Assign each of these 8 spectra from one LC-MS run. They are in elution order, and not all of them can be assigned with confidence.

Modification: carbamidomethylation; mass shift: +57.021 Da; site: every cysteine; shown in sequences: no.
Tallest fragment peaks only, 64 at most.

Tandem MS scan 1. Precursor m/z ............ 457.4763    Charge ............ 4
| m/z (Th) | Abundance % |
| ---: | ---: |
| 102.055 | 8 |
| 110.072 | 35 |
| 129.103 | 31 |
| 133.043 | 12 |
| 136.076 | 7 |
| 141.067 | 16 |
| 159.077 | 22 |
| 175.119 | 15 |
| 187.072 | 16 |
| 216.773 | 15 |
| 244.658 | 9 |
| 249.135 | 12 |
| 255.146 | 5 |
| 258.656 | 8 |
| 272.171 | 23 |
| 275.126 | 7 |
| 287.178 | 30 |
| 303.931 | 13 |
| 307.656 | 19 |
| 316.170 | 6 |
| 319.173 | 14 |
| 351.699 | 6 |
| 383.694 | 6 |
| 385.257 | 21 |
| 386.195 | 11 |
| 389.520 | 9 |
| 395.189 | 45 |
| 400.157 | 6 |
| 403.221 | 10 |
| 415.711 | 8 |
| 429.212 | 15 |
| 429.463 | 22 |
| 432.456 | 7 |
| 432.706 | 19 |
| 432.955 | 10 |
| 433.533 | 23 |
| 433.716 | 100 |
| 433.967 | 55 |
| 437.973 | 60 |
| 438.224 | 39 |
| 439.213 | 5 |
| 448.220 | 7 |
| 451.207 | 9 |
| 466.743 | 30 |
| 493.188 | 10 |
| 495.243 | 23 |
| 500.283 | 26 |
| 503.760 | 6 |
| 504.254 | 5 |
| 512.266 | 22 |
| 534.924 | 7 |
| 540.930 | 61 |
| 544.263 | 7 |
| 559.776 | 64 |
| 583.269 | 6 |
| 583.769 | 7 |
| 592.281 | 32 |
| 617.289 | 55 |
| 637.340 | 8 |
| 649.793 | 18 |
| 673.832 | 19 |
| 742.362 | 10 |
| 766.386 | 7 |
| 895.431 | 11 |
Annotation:
* 766.386 = y6
* 383.694 = y6++
* 895.431 = y7 +E
* 448.220 = y7++
* 637.340 = b5
* 319.173 = b5++
* 438.224 = b7++ +HT
* 466.743 = b8++ +G
* 129.103 = y1-H2O
* 439.213 = y7-H2O++
* 102.055 = immonium E
* 110.072 = immonium H
* 133.043 = immonium C(cam)
* 136.076 = immonium Y
Top hit: LHERTHTGEKPYACK
Posterior probability: 65%
Close rivals: none in contention

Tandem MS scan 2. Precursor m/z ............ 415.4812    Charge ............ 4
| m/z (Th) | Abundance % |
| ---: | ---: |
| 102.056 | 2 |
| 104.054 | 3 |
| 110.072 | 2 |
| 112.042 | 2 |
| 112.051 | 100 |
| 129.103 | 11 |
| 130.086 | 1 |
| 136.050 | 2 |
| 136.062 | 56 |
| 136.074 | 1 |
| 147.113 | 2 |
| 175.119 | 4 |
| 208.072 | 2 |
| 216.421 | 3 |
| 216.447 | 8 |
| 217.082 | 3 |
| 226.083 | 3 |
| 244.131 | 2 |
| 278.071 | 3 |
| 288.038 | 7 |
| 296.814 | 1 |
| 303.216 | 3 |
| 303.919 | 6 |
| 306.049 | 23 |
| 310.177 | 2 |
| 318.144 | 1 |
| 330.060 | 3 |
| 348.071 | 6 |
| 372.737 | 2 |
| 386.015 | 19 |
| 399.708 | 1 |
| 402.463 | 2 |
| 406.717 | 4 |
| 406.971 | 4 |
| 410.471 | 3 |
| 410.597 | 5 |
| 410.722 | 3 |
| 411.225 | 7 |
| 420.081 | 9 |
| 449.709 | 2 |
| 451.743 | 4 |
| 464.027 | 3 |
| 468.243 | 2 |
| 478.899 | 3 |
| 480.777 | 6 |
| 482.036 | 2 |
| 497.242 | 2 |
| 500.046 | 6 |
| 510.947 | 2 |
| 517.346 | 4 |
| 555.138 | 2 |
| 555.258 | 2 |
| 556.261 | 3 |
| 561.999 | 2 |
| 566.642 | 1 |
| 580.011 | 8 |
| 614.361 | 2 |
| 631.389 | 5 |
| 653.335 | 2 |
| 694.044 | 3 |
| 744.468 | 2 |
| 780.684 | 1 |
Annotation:
* 175.119 = y1 +R
* 303.216 = y2 +K
* 517.346 = y4 +TL
* 631.389 = y5 +N
* 744.468 = y6 +I
* 372.737 = y6++
* 480.777 = y8++ +SE
* 653.335 = y11++ +CGQ
* 468.243 = y12+++ +P
* 510.947 = y13+++ +K
* 129.103 = b2++ +KK
* 614.361 = y5-NH3
* 449.709 = b8-NH3++
* 411.225 = precursor-NH3++++
* 102.056 = immonium E
Top hit: KKPCGQSEINTLKR
Posterior probability: 90%
Close rivals: none in contention
Mods: only the fixed ones; Calculated monoisotopic mass: 1657.8934 Da; Precursor error: +1.4 ppm; Explained intensity: 14%

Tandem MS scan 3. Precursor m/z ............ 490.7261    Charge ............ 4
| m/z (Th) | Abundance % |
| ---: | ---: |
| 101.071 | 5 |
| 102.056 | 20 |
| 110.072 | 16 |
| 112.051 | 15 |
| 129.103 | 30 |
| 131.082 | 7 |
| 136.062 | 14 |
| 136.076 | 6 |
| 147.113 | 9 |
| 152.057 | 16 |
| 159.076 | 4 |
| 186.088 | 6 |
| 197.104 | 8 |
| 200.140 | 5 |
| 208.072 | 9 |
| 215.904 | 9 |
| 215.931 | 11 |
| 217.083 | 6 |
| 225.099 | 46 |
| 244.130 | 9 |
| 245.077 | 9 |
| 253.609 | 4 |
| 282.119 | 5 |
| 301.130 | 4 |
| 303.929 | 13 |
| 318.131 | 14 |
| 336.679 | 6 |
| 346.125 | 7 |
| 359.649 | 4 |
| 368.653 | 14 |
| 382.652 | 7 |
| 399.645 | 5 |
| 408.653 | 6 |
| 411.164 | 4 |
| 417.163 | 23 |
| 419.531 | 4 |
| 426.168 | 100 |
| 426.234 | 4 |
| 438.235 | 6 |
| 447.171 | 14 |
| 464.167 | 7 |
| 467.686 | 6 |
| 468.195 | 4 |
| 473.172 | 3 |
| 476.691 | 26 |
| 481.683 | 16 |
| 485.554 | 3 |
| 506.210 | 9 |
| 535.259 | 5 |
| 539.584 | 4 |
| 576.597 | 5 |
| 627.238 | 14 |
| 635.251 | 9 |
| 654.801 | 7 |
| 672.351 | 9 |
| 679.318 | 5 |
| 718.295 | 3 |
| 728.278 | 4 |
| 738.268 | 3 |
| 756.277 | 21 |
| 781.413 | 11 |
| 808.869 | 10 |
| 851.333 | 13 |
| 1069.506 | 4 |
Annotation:
* 147.113 = y1 +K
* 1069.506 = y10
* 535.259 = y10++
* 679.318 = y12++ +CK
* 808.869 = y14++ +CV
* 539.584 = y14+++
* 159.076 = b2 +AS
* 129.103 = y1-H2O
* 131.082 = a2
* 101.071 = immonium Q
* 102.056 = immonium E
* 110.072 = immonium H
Top hit: ASGQCVCKPGATGLHCEK
Posterior probability: 90%
Close rivals: none in contention
Mods: only the fixed ones; Calculated monoisotopic mass: 1958.8761 Da; Precursor error: -0.4 ppm; Explained intensity: 17%

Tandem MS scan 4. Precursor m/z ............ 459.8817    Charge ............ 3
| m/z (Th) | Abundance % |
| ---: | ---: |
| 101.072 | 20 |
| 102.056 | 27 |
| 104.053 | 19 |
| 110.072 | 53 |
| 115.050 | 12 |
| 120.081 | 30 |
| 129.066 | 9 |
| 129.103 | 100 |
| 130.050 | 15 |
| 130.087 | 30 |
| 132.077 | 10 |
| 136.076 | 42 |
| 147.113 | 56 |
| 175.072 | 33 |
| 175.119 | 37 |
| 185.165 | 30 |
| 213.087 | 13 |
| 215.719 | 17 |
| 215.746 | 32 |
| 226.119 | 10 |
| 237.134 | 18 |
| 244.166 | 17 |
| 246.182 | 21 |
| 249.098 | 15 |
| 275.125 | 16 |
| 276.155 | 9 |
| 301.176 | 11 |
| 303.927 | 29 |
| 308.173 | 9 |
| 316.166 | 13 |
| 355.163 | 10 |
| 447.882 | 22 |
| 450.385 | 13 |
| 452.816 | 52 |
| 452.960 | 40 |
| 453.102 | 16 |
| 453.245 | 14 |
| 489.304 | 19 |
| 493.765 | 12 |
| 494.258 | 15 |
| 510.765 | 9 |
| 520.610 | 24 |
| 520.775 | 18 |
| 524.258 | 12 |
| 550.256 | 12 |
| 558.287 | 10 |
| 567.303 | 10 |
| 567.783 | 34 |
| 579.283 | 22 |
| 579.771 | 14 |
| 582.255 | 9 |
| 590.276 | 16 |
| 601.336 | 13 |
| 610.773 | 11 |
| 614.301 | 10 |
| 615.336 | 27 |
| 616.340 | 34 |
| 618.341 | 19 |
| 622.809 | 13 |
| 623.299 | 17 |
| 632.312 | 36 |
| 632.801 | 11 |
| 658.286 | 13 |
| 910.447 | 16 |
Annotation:
* 147.113 = y1 +K
* 246.182 = y2 +V
* 489.304 = y5 +GSV
* 618.341 = y6 +E
* 910.447 = y8 +YE
* 524.258 = y9++ +H
* 129.103 = y1-H2O
* 130.087 = y1-NH3
* 579.283 = y10-H2O++
* 579.771 = y10-NH3++
* 622.809 = y11-H2O++
* 623.299 = y11-NH3++
* 175.072 = a2
* 101.072 = immonium Q
* 102.056 = immonium E
* 110.072 = immonium H
* 136.076 = immonium Y
Top hit: DSQHYEEGSVVK
Posterior probability: 99%
Close rivals: none in contention
Mods: none; Calculated monoisotopic mass: 1376.6208 Da; Precursor error: +1.8 ppm; Explained intensity: 37%

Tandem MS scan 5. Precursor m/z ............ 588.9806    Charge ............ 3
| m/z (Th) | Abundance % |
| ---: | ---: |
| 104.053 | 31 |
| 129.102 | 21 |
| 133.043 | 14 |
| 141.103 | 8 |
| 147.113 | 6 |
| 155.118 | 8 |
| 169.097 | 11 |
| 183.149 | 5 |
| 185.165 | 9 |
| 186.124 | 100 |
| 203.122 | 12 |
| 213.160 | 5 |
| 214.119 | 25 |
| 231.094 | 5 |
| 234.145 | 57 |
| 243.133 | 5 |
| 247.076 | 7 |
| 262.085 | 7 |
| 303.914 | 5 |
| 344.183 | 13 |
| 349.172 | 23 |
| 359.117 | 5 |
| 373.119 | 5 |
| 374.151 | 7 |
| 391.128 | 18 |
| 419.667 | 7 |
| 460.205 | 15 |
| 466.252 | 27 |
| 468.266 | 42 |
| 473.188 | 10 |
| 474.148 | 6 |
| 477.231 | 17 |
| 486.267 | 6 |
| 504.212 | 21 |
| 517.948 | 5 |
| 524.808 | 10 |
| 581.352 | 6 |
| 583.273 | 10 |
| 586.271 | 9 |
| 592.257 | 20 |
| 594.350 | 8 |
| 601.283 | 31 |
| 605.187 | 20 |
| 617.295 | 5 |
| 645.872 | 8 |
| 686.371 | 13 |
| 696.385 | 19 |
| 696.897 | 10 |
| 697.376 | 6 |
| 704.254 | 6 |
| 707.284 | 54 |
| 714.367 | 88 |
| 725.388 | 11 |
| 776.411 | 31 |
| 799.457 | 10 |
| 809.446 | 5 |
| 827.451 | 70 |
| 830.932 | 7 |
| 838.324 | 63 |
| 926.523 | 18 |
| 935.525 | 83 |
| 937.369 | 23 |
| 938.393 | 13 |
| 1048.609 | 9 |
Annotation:
* 466.252 = y4
* 594.350 = y5 +K
* 725.388 = y6 +M
* 935.525 = y8 +PI
* 468.266 = y8++
* 1048.609 = y9 +L
* 524.808 = y9++
* 581.352 = y10++ +L
* 645.872 = y11++ +E
* 776.411 = y13++ +CT
* 214.119 = b2 +NV
* 374.151 = b3 +C
* 186.124 = a2
* 344.183 = internal TEL
* 373.119 = internal CTE-H2O
* 391.128 = internal CTE
* 504.212 = internal CTEL
* 104.053 = immonium M
* 133.043 = immonium C(cam)
Top hit: NVCTELLPIMKPHGR
Posterior probability: 99%
Close rivals: none in contention
Mods: only the fixed ones; Calculated monoisotopic mass: 1763.9175 Da; Precursor error: +1.4 ppm; Explained intensity: 38%

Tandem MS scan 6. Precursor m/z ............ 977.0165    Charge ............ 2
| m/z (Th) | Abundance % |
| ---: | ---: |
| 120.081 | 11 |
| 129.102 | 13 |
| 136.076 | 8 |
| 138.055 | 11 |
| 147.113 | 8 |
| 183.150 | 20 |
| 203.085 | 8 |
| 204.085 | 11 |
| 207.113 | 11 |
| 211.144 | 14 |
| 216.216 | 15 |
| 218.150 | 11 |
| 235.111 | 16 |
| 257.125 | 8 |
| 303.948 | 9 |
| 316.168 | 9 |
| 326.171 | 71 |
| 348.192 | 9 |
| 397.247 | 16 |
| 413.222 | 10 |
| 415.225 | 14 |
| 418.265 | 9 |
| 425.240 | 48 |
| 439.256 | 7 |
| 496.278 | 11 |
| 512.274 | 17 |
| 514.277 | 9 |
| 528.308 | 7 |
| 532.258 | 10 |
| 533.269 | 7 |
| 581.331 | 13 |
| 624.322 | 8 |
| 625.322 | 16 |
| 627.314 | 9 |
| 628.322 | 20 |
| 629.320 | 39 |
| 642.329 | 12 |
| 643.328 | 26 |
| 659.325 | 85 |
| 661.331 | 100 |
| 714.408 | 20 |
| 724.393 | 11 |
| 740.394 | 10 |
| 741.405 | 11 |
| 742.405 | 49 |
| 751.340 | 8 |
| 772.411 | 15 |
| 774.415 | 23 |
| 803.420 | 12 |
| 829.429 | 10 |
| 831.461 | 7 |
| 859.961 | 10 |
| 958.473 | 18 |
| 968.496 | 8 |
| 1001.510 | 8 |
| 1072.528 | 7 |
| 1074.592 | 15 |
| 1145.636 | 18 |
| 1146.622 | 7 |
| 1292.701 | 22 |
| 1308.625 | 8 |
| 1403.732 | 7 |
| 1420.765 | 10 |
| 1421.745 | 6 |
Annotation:
* 147.113 = y1 +K
* 218.150 = y2 +A
* 418.265 = y4 +SI
* 581.331 = y5 +Y
* 831.461 = y7 +HI
* 1074.592 = y10 +VGS
* 1145.636 = y11 +A
* 1292.701 = y12 +F
* 1420.765 = y13 +Q
* 803.420 = y15++ +GQ
* 859.961 = y16++ +I
* 235.111 = b2 +SF
* 348.192 = b3 +I
* 533.269 = b5 +GQ
* 661.331 = b6 +Q
* 129.102 = y1-H2O
* 1403.732 = y13-NH3
* 643.328 = b6-H2O
* 207.113 = a2
* 968.496 = precursor-NH3++
* 120.081 = immonium F
* 136.076 = immonium Y
Top hit: SFIGQQFAVGSHIYSIAK
Posterior probability: 99%
Close rivals: none in contention
Mods: none; Calculated monoisotopic mass: 1952.0156 Da; Precursor error: +1.5 ppm; Explained intensity: 33%

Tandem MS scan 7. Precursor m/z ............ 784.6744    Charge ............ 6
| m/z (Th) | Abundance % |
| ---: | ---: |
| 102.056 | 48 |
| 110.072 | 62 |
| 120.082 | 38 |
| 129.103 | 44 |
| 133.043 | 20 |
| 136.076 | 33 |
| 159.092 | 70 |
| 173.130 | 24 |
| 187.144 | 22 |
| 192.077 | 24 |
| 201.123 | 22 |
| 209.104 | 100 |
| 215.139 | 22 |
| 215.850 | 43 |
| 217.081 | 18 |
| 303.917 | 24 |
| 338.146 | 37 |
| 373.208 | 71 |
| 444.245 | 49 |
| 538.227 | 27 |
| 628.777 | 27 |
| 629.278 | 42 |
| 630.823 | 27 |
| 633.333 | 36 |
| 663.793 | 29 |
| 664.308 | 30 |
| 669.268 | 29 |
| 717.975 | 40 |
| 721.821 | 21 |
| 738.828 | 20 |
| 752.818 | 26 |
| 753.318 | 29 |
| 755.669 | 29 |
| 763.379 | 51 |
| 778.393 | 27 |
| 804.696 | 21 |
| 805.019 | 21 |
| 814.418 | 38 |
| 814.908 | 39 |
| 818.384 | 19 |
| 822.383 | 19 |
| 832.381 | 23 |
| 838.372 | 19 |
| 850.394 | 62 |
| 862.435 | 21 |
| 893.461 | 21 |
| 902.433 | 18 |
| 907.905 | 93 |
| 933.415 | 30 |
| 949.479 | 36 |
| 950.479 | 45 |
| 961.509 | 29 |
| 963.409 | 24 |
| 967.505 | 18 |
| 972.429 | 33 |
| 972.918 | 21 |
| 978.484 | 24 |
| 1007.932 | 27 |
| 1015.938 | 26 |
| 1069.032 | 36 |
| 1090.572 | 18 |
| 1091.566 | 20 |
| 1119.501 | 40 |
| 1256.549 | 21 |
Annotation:
* 373.208 = y3 +PEK
* 444.245 = y4 +A
* 818.384 = y8
* 933.415 = y9 +D
* 1119.501 = y10 +W
* 1256.549 = y11 +H
* 628.777 = y11++
* 721.821 = y12++ +W
* 850.394 = y15++ +GSL
* 907.905 = y16++ +D
* 972.429 = y17++ +E
* 1015.938 = y18++ +S
* 209.104 = b2 +AH
* 338.146 = b3 +E
* 538.227 = b5 +AE
* 669.268 = b6 +M
* 752.818 = b12++
* 1007.932 = b17++
* 717.975 = b18+++ +H
* 755.669 = b19+++ +L
* 804.696 = b20+++ +F
* 838.372 = b21+++ +T
* 129.103 = y1-H2O
* 963.409 = y17-H2O++
* 173.130 = internal SL-CO
* 201.123 = internal SL
* 217.081 = internal SE
* 102.056 = immonium E
* 110.072 = immonium H
* 120.082 = immonium F
* 133.043 = immonium C(cam)
* 159.092 = immonium W
* 753.318 = b12++ isotope
Top hit: AHEAEMWEVHFHPSNPDHLFTCSEDGSLWHWDASTDAPEK
Posterior probability: 99%
Close rivals: none in contention
Mods: only the fixed ones; Calculated monoisotopic mass: 4701.9979 Da; Precursor error: +1.0 ppm; Explained intensity: 59%

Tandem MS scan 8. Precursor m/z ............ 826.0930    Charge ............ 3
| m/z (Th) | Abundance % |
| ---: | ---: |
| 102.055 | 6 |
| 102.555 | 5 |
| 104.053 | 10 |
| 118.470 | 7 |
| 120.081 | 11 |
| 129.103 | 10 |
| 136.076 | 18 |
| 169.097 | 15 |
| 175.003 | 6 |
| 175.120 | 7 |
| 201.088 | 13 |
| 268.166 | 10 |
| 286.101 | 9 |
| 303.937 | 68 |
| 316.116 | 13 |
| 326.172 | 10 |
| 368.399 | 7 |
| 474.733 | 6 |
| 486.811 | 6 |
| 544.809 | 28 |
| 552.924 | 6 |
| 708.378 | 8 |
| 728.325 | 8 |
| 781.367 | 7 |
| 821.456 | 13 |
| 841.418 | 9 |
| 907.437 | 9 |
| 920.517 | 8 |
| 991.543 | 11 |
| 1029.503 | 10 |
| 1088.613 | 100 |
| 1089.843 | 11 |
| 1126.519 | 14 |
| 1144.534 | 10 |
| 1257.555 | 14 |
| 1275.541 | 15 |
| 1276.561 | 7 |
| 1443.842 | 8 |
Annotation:
* 175.120 = y1 +R
* 708.378 = y5
* 821.456 = y6 +I
* 920.517 = y7 +V
* 991.543 = y8 +A
* 1088.613 = y9 +P
* 544.809 = y9++
* 728.325 = b6
* 841.418 = b7 +I
* 1144.534 = b10 +SES
* 1126.519 = b10-H2O
* 1257.555 = b11-H2O
* 169.097 = internal PA
* 268.166 = internal PAV
* 102.055 = immonium E
* 104.053 = immonium M
* 120.081 = immonium F
* 136.076 = immonium Y
Top hit: FHSELNISESMIPAVIEQYLR
Posterior probability: 90%
Close rivals: none in contention
Mods: none; Calculated monoisotopic mass: 2475.2468 Da; Precursor error: +4.2 ppm; Explained intensity: 56%

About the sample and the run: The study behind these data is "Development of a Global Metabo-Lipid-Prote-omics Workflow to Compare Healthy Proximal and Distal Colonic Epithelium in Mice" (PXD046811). Taxon: Mus musculus. Conditions of this sample: genotype: wild type; health: healthy. The protease used was trypsin. Instrument: Q Exactive HF-X, HCD.